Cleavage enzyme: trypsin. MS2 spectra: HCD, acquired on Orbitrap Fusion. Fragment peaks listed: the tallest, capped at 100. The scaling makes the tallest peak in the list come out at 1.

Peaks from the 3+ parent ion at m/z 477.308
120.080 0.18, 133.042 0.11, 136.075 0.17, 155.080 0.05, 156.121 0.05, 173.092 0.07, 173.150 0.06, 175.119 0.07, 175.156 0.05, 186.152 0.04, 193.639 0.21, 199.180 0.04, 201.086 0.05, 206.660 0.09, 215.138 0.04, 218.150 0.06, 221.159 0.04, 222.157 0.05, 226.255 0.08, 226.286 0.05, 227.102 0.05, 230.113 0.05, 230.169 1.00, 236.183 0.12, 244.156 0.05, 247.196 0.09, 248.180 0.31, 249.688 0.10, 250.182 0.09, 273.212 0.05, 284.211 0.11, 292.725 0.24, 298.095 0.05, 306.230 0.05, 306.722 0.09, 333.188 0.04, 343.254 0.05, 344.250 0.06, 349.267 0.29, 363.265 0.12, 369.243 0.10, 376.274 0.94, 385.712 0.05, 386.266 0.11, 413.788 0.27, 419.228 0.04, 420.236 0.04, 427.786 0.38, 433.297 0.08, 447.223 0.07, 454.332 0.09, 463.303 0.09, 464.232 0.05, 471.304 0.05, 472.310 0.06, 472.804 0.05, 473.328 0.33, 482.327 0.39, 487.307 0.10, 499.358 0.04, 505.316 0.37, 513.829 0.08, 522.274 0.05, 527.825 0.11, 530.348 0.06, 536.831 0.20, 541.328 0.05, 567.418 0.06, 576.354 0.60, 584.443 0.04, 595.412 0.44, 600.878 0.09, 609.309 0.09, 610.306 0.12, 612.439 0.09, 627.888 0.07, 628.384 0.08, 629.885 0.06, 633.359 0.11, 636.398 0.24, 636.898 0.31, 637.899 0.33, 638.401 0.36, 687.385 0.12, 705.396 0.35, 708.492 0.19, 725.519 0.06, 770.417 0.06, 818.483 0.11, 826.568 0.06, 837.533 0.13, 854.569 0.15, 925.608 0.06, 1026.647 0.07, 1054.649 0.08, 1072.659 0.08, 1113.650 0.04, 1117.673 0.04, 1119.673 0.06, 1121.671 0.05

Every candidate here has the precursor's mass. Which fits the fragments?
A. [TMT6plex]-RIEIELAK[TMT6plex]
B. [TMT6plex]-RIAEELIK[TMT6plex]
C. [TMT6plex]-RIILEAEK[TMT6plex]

Selected: C, [TMT6plex]-RIILEAEK[TMT6plex]. b and y ions matched to peaks: 7 for A, 7 for B and 19 for C.

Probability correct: 0.85
Alternative assignments: [TMT6plex]-IRLLEAEK[TMT6plex] 0.15
Labelled peaks (top candidate): 376.274 is y1; 505.316 is y2; 576.354 is y3; 705.396 is y4; 818.483 is y5; 386.266 is b1; 193.639 is b1(2+); 499.358 is b2; 250.182 is b2(2+); 612.439 is b3; 306.722 is b3(2+); 725.519 is b4; 363.265 is b4(2+); 854.569 is b5; 427.786 is b5(2+); 925.608 is b6; 463.303 is b6(2+); 1054.649 is b7; 527.825 is b7(2+); 487.307 is y2-H2O; 244.156 is y2-H2O(2+); 687.385 is y4-H2O; 1026.647 is y7-H2O; 513.829 is y7-H2O(2+); 482.327 is b2-NH3; 595.412 is b3-NH3; 708.492 is b4-NH3; 837.533 is b5-NH3; 584.443 is a3; 826.568 is a5; 471.304 is parent-H2O(3+); 173.092 is internal-EA-CO; 201.086 is internal-EA; 230.169 is tag ion